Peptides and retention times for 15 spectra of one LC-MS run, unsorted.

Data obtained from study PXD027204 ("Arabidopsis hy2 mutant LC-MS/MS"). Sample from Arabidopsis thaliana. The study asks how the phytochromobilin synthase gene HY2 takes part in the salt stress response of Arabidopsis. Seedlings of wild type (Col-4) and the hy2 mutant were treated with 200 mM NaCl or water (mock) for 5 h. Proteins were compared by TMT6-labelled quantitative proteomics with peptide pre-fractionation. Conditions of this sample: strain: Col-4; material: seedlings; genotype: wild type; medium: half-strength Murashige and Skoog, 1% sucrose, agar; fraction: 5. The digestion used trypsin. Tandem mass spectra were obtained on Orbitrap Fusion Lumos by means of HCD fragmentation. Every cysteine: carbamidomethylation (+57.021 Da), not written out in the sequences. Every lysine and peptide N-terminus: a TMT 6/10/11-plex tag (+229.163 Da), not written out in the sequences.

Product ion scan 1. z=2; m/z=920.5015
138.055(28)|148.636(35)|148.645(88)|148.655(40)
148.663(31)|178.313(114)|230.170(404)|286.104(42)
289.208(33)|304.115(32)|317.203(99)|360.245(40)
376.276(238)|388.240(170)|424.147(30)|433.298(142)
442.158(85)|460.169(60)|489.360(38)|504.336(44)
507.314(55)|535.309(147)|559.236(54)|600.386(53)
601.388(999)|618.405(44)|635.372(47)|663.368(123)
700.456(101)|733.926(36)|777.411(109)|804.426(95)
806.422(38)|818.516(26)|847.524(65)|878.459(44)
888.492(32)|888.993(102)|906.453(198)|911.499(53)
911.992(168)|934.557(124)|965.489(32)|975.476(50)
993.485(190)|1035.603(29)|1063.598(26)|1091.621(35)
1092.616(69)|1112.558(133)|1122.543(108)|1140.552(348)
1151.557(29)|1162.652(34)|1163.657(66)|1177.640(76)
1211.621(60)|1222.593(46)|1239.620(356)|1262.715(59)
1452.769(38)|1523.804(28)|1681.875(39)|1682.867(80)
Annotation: 230.170 = intact tag | 289.208 = a1 | 317.203 = b1 | 360.245 = a2 | 376.276 = y1 | 388.240 = b2 | 433.298 = y2 | 504.336 = y3 | 507.314 = a3 | 535.309 = b3 | 601.388 = y4 | 635.372 = a4 | 663.368 = b4 | 700.456 = y5 | 777.411 = b5 | 847.524 = y6 | 878.459 = a6 | 906.453 = b6 | 911.499 = precursor-H2O++ | 911.992 = precursor-NH3++ | 934.557 = y7 | 965.489 = a7 | 975.476 = b7-H2O | 993.485 = b7 | 1063.598 = y8 | 1112.558 = a8 | 1122.543 = b8-H2O | 1140.552 = b8 | 1177.640 = y9 | 1211.621 = a9 | 1222.593 = b9-NH3 | 1239.620 = b9 | 1452.769 = y11 | 1523.804 = y12
Interpretation: SAFQNESFVPAGK [0.99]
RT (min): 67.0

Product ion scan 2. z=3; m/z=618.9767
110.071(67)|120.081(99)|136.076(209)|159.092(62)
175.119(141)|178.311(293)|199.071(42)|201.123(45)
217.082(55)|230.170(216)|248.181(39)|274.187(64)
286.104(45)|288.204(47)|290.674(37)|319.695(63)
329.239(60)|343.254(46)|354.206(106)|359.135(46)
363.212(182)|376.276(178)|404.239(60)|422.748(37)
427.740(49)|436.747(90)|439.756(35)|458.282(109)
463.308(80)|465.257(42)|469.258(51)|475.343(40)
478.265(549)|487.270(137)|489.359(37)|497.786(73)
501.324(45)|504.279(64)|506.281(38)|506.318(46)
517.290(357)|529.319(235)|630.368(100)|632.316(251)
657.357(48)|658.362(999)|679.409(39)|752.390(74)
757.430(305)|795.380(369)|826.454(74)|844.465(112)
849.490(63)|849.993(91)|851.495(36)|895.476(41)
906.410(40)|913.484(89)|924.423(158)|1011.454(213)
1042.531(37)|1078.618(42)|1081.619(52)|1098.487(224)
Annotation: 136.076 = imm. Y | 159.092 = imm. W | 175.119 = y1 | 199.071 = int(SE-H2O) | 217.082 = int(SE) | 230.170 = intact tag | 274.187 = y2 | 329.239 = b1 | 359.135 = int(DGW) | 458.282 = b2 | 501.324 = a3 | 517.290 = y4 | 529.319 = b3 | 630.368 = a4 | 632.316 = y5 | 658.362 = b4 | 757.430 = b5 | 795.380 = y6 | 826.454 = b6-H2O | 844.465 = b6 | 906.410 = y7-H2O | 913.484 = b7-H2O | 924.423 = y7 | 1011.454 = y8 | 1042.531 = b8-H2O | 1098.487 = y9
Interpretation: VEAEVSSEYDGWVR [0.99]
RT (min): 82.4

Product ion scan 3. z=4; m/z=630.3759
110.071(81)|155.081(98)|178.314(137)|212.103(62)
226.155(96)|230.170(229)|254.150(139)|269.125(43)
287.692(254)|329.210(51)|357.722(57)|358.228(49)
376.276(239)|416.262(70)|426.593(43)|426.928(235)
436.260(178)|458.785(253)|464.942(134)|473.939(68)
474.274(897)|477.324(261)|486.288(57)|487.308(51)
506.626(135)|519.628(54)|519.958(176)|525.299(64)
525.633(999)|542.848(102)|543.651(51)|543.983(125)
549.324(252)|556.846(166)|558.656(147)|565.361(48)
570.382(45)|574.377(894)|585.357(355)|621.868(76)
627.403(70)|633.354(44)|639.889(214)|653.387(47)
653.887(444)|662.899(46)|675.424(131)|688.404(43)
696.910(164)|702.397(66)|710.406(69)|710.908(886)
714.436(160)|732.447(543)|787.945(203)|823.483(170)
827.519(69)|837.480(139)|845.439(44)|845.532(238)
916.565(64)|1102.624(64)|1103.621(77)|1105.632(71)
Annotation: 110.071 = imm. H | 155.081 = int(PG) | 212.103 = int(NP) | 230.170 = intact tag | 254.150 = int(PVG) | 269.125 = int(NPG) | 287.692 = y3++ | 329.210 = y4-H2O++ | 357.722 = y5-H2O++ | 376.276 = y1 | 436.260 = b8+++ | 458.785 = b4++ | 474.274 = b9+++ | 477.324 = y2 | 506.626 = b10+++ | 525.633 = b11+++ | 556.846 = b6++ | 558.656 = b12+++ | 574.377 = y3 | 585.357 = b7++ | 653.887 = b8++ | 675.424 = y4 | 702.397 = b9-NH3++ | 710.908 = b9++ | 714.436 = y5-H2O | 732.447 = y5 | 787.945 = b11++ | 827.519 = y6-H2O | 837.480 = b12++ | 845.532 = y6 | 916.565 = b4
Interpretation: SNQKPVGHNPGVIGTPTK [0.99]
RT (min): 34.9

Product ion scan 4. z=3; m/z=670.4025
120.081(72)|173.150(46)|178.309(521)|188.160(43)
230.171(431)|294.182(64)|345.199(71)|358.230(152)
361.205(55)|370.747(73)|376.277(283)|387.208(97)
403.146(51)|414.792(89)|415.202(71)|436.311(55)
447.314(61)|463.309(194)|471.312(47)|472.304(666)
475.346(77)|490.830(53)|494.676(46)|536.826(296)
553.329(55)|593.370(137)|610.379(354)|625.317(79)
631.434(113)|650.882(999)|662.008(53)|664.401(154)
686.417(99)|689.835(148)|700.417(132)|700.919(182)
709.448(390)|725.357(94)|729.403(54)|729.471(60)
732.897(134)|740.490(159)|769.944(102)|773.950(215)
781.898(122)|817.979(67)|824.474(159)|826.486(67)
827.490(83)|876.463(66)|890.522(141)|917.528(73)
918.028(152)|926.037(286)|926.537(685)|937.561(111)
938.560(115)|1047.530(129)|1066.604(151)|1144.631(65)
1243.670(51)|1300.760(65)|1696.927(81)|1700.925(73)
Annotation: 120.081 = imm. F | 230.171 = intact tag | 358.230 = b1 | 376.277 = y1 | 414.792 = b3++ | 463.309 = y2 | 471.312 = b2 | 472.304 = b4++ | 536.826 = b5++ | 593.370 = b6++ | 610.379 = y3 | 650.882 = b7++ | 664.401 = precursor-H2O+++ | 700.417 = b8++ | 700.919 = b8++ isotope | 709.448 = y4 | 769.944 = y9++ | 773.950 = b9++ | 817.979 = y10-NH3++ | 824.474 = y5 | 826.486 = y10++ | 937.561 = y6 | 938.560 = y6 isotope | 1066.604 = y7 | 1300.760 = b7
Interpretation: QIKDELDVFSK [0.99]
RT (min): 85.0

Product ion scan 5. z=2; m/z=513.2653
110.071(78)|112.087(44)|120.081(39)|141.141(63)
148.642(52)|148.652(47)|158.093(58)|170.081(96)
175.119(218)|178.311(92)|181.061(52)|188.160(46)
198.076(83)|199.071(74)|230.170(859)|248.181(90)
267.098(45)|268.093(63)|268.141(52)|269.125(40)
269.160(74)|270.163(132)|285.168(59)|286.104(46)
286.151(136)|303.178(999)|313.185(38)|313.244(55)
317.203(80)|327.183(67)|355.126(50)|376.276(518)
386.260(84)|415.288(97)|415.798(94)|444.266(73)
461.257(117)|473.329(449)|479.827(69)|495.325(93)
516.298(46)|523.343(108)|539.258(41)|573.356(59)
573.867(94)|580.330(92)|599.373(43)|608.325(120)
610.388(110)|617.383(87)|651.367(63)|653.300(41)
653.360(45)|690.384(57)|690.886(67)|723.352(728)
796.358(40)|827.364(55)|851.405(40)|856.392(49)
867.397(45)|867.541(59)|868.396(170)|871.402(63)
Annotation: 112.087 = imm. R-NH3 | 120.081 = imm. F | 158.093 = y1-NH3 | 175.119 = y1 | 230.170 = intact tag | 285.168 = y2-H2O | 286.151 = y2-NH3 | 303.178 = y2 | 317.203 = b1 | 461.257 = b3 | 580.330 = a4 | 608.325 = b4 | 723.352 = b5 | 851.405 = b6
Interpretation: SSGFDQR [0.98]
RT (min): 14.3

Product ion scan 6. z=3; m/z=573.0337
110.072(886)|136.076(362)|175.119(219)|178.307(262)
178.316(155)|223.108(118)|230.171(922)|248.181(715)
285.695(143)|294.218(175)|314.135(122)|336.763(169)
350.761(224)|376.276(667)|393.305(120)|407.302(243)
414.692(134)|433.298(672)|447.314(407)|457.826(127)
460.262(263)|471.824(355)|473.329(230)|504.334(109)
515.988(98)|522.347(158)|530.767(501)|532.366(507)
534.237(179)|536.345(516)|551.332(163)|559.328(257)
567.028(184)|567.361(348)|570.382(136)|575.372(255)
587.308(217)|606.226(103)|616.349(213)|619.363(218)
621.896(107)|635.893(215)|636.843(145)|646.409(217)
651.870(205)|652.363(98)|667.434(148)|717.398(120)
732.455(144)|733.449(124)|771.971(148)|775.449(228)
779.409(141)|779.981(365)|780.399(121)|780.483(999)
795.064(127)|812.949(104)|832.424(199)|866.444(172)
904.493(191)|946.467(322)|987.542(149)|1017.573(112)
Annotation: 230.171 = intact tag | 294.218 = b1++ | 350.761 = b2++ | 376.276 = y1 | 407.302 = b3++ | 447.314 = y2 | 471.824 = b4++ | 536.345 = b5++ | 567.028 = precursor-H2O+++ | 567.361 = precursor-NH3+++ | 575.372 = y3 | 635.893 = b7++ | 646.409 = y4 | 775.449 = y5 | 904.493 = y6 | 1017.573 = y7
Interpretation: KILEEAQAK [0.99]
RT (min): 50.9

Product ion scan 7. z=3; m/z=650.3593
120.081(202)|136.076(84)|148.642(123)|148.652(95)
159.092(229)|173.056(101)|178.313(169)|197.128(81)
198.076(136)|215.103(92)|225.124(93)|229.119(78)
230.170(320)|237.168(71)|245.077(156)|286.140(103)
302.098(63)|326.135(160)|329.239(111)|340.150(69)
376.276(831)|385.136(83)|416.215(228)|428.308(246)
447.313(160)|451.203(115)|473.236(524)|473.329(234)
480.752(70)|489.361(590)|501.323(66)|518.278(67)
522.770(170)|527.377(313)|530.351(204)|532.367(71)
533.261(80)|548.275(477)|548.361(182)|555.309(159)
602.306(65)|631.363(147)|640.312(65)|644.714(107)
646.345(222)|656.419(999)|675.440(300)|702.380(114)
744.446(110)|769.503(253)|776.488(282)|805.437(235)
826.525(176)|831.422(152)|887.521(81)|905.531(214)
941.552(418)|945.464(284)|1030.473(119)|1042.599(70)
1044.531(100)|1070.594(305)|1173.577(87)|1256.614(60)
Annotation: 120.081 = imm. F | 159.092 = imm. W | 230.170 = intact tag | 376.276 = y1 | 416.215 = b5++ | 473.236 = b6++ | 489.361 = y2 | 522.770 = b7++ | 555.309 = b3 | 675.440 = y3 | 702.380 = b4 | 776.488 = y4 | 831.422 = b5 | 887.521 = y5-H2O | 905.531 = y5 | 945.464 = b6 | 1044.531 = b7 | 1173.577 = b8 | 1256.614 = b9-H2O
Interpretation: HSTFENVETWLK [0.99]
RT (min): 87.2

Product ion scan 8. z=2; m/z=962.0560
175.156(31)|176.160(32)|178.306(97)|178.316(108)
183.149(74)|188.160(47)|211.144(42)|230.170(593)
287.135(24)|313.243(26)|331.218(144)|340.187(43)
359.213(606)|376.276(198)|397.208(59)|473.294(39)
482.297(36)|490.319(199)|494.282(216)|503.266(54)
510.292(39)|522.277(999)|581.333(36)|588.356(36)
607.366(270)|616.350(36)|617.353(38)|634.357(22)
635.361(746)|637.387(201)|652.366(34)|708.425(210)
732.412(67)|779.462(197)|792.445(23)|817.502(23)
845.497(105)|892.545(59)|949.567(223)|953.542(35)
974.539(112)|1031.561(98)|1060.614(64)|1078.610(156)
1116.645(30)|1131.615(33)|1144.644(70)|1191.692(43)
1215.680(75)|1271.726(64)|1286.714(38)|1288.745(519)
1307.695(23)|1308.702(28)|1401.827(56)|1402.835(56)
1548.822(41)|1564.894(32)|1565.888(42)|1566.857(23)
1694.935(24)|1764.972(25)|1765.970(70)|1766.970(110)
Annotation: 183.149 = int(LP-CO) | 211.144 = int(LP) | 230.170 = intact tag | 331.218 = a1 | 340.187 = int(PIE) | 359.213 = b1 | 376.276 = y1 | 397.208 = int(PIEG) | 473.294 = y2-NH3 | 490.319 = y2 | 494.282 = a2 | 510.292 = int(PIEGL) | 522.277 = b2 | 581.333 = int(PIEGLA) | 607.366 = a3 | 617.353 = b3-H2O | 635.361 = b3 | 637.387 = y3 | 708.425 = y4 | 732.412 = b4 | 779.462 = y5 | 817.502 = a5 | 845.497 = b5 | 892.545 = y6 | 949.567 = y7 | 953.542 = precursor-NH3++ | 974.539 = b6 | 1031.561 = b7 | 1078.610 = y8 | 1116.645 = a8 | 1144.644 = b8 | 1191.692 = y9 | 1215.680 = b9 | 1271.726 = y10-NH3 | 1286.714 = b10 | 1288.745 = y10 | 1401.827 = y11 | 1402.835 = y11 isotope | 1564.894 = y12 | 1565.888 = y12 isotope
Interpretation: EYLPIEGLAAFNK [0.99]
RT (min): 99.5

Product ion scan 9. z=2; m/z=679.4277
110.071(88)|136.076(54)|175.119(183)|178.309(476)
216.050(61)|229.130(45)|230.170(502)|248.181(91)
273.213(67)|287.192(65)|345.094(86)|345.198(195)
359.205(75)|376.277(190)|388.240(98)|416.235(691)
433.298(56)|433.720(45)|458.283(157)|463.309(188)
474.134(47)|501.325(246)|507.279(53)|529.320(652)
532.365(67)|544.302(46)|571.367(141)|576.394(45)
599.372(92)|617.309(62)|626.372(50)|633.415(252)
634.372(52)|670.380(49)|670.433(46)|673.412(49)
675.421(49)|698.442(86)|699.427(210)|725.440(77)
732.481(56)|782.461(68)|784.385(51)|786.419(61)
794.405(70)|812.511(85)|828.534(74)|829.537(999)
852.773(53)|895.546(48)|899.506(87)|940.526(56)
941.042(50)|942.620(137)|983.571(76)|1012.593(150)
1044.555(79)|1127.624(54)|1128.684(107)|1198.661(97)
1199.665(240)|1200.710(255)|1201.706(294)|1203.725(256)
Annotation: 230.170 = intact tag | 287.192 = b1 | 376.277 = y1 | 388.240 = a2 | 416.235 = b2 | 463.309 = y2 | 501.325 = a3 | 529.320 = b3 | 576.394 = y3 | 626.372 = b4 | 633.415 = y4 | 725.440 = b5 | 732.481 = y5 | 782.461 = b6 | 812.511 = y6-NH3 | 829.537 = y6 | 895.546 = b7 | 942.620 = y7
Interpretation: GEIPVGLSK [0.99]
RT (min): 59.9

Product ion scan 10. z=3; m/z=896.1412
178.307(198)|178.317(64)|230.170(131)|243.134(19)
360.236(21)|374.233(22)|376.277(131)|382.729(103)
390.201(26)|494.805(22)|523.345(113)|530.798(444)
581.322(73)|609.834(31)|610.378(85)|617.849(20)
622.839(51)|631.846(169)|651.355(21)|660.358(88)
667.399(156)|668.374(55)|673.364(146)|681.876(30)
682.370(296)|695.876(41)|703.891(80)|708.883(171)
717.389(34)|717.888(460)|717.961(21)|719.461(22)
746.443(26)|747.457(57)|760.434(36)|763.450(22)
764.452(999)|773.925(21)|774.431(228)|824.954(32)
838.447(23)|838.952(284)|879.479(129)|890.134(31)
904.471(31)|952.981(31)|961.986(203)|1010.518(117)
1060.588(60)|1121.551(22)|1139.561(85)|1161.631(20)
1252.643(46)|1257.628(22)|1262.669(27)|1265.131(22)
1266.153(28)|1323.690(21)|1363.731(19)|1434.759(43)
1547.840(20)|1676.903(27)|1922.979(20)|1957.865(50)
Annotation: 230.170 = intact tag | 243.134 = int(LE) | 374.233 = b2++ | 376.277 = y1 | 382.729 = y5++ | 390.201 = b1 | 523.345 = y2 | 530.798 = b5++ | 581.322 = b6++ | 610.378 = y3 | 622.839 = b7-H2O++ | 631.846 = b7++ | 667.399 = y4 | 673.364 = b8-H2O++ | 682.370 = b8++ | 708.883 = b9-H2O++ | 717.888 = b9++ | 719.461 = a2 | 746.443 = y5-H2O | 747.457 = b2 | 764.452 = y5 | 774.431 = b10++ | 838.952 = b11++ | 879.479 = y6 | 890.134 = precursor-H2O+++ | 904.471 = b12++ | 952.981 = b13-H2O++ | 961.986 = b13++ | 1010.518 = y7 | 1060.588 = b5 | 1121.551 = y8-H2O | 1139.561 = y8 | 1161.631 = b6 | 1252.643 = y9 | 1323.690 = y10 | 1363.731 = b8 | 1434.759 = b9 | 1547.840 = b10 | 1676.903 = b11 | 1922.979 = b13
Interpretation: CKPTDTTTALEMDPGSFK [0.99]
RT (min): 74.0

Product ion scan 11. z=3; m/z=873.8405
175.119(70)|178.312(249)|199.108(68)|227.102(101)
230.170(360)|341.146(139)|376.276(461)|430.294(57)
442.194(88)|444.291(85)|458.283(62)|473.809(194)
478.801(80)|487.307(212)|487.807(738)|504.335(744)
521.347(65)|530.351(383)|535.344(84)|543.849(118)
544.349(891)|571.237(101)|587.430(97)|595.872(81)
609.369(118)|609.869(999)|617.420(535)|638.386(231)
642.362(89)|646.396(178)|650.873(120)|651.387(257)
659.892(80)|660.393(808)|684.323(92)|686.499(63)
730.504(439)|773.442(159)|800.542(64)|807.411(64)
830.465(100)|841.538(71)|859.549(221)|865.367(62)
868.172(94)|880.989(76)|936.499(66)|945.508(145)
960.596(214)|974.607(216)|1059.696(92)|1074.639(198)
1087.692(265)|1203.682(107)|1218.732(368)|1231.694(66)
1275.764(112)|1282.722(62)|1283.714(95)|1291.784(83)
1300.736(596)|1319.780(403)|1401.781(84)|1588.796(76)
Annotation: 199.108 = int(TP) | 227.102 = int(PE) | 230.170 = intact tag | 341.146 = int(PEN) | 376.276 = y1 | 442.194 = int(TPEN) | 444.291 = b4++ | 478.801 = b5-H2O++ | 487.307 = y2-NH3 | 487.807 = b5++ | 504.335 = y2 | 535.344 = b6-H2O++ | 544.349 = b6++ | 571.237 = int(PENTE) | 587.430 = b1 | 609.869 = b7++ | 617.420 = y3 | 642.362 = y9-NH3++ | 650.873 = y9++ | 651.387 = b8-H2O++ | 660.393 = b8++ | 684.323 = int(PENTEL) | 686.499 = b2 | 730.504 = y4 | 773.442 = b10++ | 800.542 = b3 | 830.465 = b11++ | 841.538 = y5-H2O | 859.549 = y5 | 868.172 = precursor-NH3+++ | 880.989 = b12++ | 936.499 = b13-H2O++ | 945.508 = b13++ | 960.596 = y6 | 974.607 = b5 | 1059.696 = a6 | 1074.639 = y7 | 1087.692 = b6 | 1203.682 = y8 | 1218.732 = b7 | 1282.722 = y9-H2O | 1283.714 = y9-NH3 | 1291.784 = a8 | 1300.736 = y9 | 1319.780 = b8 | 1401.781 = y10
Interpretation: KVNSSIMTPENTELIQK [0.99]
RT (min): 70.9

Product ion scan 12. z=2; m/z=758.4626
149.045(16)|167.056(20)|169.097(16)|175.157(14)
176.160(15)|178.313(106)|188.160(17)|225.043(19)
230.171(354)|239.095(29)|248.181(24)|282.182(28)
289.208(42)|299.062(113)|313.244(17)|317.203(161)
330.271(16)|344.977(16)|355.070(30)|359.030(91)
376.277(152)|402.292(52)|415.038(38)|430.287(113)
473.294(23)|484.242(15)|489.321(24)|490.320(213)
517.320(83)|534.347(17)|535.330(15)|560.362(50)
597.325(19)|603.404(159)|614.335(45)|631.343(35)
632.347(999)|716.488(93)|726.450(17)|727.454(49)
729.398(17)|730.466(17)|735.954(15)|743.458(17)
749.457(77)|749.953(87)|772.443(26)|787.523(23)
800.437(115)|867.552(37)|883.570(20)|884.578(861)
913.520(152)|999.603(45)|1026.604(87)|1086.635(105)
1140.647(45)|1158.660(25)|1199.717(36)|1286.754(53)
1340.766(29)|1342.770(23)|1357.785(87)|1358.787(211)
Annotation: 169.097 = int(PA) | 230.171 = intact tag | 282.182 = int(PAL) | 289.208 = a1 | 317.203 = b1 | 376.277 = y1 | 402.292 = a2 | 430.287 = b2 | 473.294 = y2-NH3 | 489.321 = a3 | 490.320 = y2 | 517.320 = b3 | 603.404 = y3 | 614.335 = b4-H2O | 632.347 = b4 | 716.488 = y4 | 729.398 = b5 | 749.457 = precursor-H2O++ | 749.953 = precursor-NH3++ | 772.443 = a6 | 787.523 = y5 | 800.437 = b6 | 867.552 = y6-NH3 | 884.578 = y6 | 913.520 = b7 | 999.603 = y7 | 1026.604 = b8 | 1086.635 = y8 | 1140.647 = b9 | 1199.717 = y9
Interpretation: SLSDPALINK [0.99]
RT (min): 62.4

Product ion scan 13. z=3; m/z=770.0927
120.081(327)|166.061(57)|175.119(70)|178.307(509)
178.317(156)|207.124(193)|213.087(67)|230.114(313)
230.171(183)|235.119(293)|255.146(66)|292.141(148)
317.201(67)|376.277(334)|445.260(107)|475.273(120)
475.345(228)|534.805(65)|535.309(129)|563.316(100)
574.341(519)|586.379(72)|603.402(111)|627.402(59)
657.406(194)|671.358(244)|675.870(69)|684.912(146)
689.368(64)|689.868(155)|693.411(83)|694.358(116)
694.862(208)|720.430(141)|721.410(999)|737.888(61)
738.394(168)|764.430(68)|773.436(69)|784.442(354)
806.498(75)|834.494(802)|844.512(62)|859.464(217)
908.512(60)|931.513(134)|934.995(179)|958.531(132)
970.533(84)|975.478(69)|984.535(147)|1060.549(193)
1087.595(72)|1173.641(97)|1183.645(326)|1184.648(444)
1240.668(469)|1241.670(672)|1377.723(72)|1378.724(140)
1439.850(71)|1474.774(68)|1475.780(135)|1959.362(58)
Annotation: 120.081 = imm. F | 175.119 = y1 | 230.171 = intact tag | 292.141 = int(PHG) | 317.201 = b1 | 475.273 = b3 | 534.805 = b8++ | 563.316 = b9++ | 574.341 = b4 | 657.406 = y6 | 675.870 = b12++ | 689.368 = y14++ | 693.411 = a5 | 721.410 = b5 | 737.888 = y15++ | 806.498 = a6 | 834.494 = b6 | 859.464 = y8 | 958.531 = y9 | 1183.645 = y12 | 1184.648 = y12 isotope | 1240.668 = y13 | 1241.670 = y13 isotope | 1377.723 = y14 | 1474.774 = y15
Interpretation: SSAVFIPHGPGAVSDVAAQIR [0.99]
RT (min): 80.2

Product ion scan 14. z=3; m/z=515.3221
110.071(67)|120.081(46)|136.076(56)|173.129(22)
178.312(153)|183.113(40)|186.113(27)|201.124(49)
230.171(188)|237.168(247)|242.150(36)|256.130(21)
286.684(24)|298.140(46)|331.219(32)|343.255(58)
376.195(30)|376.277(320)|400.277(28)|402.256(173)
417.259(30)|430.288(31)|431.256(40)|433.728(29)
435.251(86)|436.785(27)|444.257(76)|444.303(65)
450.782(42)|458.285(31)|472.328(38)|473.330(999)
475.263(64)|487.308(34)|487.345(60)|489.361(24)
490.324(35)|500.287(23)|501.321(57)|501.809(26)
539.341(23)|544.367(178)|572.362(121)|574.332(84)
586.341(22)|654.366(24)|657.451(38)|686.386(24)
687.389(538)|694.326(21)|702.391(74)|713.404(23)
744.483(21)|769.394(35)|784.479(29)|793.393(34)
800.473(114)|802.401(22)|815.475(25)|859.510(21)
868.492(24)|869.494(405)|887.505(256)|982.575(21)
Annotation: 173.129 = int(LS-CO) | 183.113 = int(LS-H2O) | 201.124 = int(LS) | 230.171 = intact tag | 237.168 = y2++ | 343.255 = b1 | 376.277 = y1 | 430.288 = b2 | 473.330 = y2 | 501.321 = b3 | 544.367 = y3 | 572.362 = b4 | 657.451 = y4 | 687.389 = b5 | 744.483 = y5 | 800.473 = b6 | 859.510 = a7 | 869.494 = b7-H2O | 887.505 = b7 | 982.575 = b8-H2O
Interpretation: ISAADLSLAPK [0.99]
RT (min): 78.3

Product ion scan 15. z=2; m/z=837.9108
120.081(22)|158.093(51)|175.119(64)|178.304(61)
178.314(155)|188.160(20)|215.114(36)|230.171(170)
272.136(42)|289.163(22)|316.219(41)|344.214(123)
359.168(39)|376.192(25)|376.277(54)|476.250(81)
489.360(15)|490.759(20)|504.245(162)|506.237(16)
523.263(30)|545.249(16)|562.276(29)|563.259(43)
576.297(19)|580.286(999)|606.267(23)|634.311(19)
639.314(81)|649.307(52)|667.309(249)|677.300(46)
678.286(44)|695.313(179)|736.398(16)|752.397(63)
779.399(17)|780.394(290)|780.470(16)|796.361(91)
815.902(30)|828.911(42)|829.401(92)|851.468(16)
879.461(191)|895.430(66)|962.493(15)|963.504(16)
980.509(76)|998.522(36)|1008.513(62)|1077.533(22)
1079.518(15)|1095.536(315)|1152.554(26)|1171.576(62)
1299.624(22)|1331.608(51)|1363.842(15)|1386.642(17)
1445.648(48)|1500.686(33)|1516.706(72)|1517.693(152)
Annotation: 120.081 = imm. F | 158.093 = y1-NH3 | 175.119 = y1 | 215.114 = y2-NH3 | 230.171 = intact tag | 272.136 = y3-NH3 | 289.163 = y3 | 316.219 = a1 | 344.214 = b1 | 359.168 = y4-NH3 | 376.192 = y4 | 476.250 = a2 | 504.245 = b2 | 506.237 = y5-NH3 | 523.263 = y5 | 562.276 = y6-H2O | 563.259 = y6-NH3 | 580.286 = y6 | 639.314 = a3 | 667.309 = b3 | 677.300 = y7-H2O | 678.286 = y7-NH3 | 695.313 = y7 | 752.397 = a4 | 780.394 = b4 | 796.361 = y8 | 828.911 = precursor-H2O++ | 829.401 = precursor-NH3++ | 851.468 = a5 | 879.461 = b5 | 895.430 = y9 | 962.493 = b6-H2O | 963.504 = b6-H2O isotope | 980.509 = b6 | 1008.513 = y10 | 1077.533 = b7-H2O | 1095.536 = b7 | 1152.554 = b8 | 1171.576 = y11 | 1299.624 = b9 | 1331.608 = y12
Interpretation: NCYIVTDGFSGGR [0.99]
RT (min): 56.1